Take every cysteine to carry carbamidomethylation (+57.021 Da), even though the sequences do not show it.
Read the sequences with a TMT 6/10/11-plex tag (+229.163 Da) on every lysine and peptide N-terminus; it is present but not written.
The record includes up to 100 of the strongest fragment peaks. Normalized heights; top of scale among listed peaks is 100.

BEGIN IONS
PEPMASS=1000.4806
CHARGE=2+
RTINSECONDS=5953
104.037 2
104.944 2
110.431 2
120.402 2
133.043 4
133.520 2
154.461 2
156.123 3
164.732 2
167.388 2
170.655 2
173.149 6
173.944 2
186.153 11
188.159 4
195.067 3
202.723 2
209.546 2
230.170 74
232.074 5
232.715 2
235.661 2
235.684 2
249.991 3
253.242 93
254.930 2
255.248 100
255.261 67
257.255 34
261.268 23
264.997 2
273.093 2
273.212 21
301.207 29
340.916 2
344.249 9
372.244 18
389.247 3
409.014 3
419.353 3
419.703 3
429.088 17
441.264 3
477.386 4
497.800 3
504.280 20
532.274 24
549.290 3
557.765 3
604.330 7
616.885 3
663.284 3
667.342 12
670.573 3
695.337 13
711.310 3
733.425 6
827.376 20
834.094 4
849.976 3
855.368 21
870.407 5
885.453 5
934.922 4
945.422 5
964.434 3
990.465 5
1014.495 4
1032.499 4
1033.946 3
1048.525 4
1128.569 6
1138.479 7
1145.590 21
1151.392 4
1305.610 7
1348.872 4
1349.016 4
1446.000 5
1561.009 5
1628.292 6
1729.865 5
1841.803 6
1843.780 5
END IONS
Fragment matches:
133.043: immonium C(cam)
230.170: whole tag
273.212: a1
301.207: b1
344.249: a2
372.244: b2
504.280: a3
532.274: b3
667.342: a4
695.337: b4
733.425: y4
827.376: a5
855.368: b5
870.407: b11++
885.453: int. PGEEKD
934.922: b12++
1048.525: y7
1128.569: y8-NH3
1138.479: b8
1145.590: y8
1305.610: y9
Leading candidate: AACYCPGEEKDEL (prob. 99%)
Modifications: only the fixed ones; Elemental formula: C79[13C]8H136N18[15N]2O29S2; Mass error: +1.7 ppm; Intensity explained: 38%; Cleavages seen: 10 of 12; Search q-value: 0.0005; Protein's organism: Cyprinodon variegatus; Observed mass: 1998.947 Da

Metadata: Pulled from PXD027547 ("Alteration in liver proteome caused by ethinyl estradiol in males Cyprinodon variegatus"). Sampled organism(s): Cyprinodon variegatus. Proteolytic enzyme: trypsin. MS instrument: LTQ Orbitrap Elite.